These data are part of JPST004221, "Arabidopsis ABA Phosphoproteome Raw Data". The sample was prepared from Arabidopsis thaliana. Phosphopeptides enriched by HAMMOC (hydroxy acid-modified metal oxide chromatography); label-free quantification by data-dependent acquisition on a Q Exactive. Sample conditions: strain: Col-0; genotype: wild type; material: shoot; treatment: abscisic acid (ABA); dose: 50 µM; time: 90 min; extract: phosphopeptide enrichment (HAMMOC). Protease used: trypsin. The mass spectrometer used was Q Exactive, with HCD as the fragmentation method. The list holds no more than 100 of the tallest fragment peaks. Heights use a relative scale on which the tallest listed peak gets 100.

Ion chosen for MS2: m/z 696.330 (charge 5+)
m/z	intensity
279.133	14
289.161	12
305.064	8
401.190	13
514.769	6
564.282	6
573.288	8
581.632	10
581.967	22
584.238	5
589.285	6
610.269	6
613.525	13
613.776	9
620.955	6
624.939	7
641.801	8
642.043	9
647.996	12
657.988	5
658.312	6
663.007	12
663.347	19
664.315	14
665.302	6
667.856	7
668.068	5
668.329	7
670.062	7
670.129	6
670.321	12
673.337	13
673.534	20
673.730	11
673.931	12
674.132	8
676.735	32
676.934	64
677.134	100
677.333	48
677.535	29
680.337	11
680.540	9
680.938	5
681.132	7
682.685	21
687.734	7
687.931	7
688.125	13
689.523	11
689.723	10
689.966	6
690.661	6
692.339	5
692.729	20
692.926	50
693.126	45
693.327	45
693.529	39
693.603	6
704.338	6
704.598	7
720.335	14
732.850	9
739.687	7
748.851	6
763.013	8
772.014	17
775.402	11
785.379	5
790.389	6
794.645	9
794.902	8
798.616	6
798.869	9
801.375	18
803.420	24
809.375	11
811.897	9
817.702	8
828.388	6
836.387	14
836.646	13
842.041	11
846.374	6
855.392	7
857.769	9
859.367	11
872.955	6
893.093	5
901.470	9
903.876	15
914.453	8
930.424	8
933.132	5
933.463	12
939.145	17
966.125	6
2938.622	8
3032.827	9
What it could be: {"HS(ph)GSNTPFSSRPTTPTHGSSPIHLLHNFNNR": 0.40, "HSGSNT(ph)PFSSRPTTPTHGSSPIHLLHNFNNR": 0.15, "HSGSNTPFSSRPTT(ph)PTHGSSPIHLLHNFNNR": 0.10, "HSGSNTPFS(ph)SRPTTPTHGSSPIHLLHNFNNR": 0.05, "other": 0.30}
The peaks do not settle the modification site.
Precursor neutral mass: 3476.614 Da
Fragment assignments for the first candidate:
289.161 → y2
664.315 → y5
801.375 → y6
401.190 → y6^2+
914.453 → y7
803.420 → y14^2+
581.632 → y15^3+
305.064 → b2
624.939 → b17^3+
772.014 → b22^3+
817.702 → b23^3+
855.392 → b24^3+
893.093 → b25^3+
794.902 → y14-NH3^2+
720.335 → b14-H3PO4^2+
859.367 → b16-H2O^2+
676.735 → parent-H3PO4^5+
692.729 → parent-H2O^5+
692.926 → parent-NH3^5+
676.934 → parent-H3PO4^5+ M+1
677.134 → parent-H3PO4^5+ M+2
677.333 → parent-H3PO4^5+ M+3
693.126 → parent-NH3^5+ M+1
693.327 → parent-NH3^5+ M+2
693.529 → parent-NH3^5+ M+3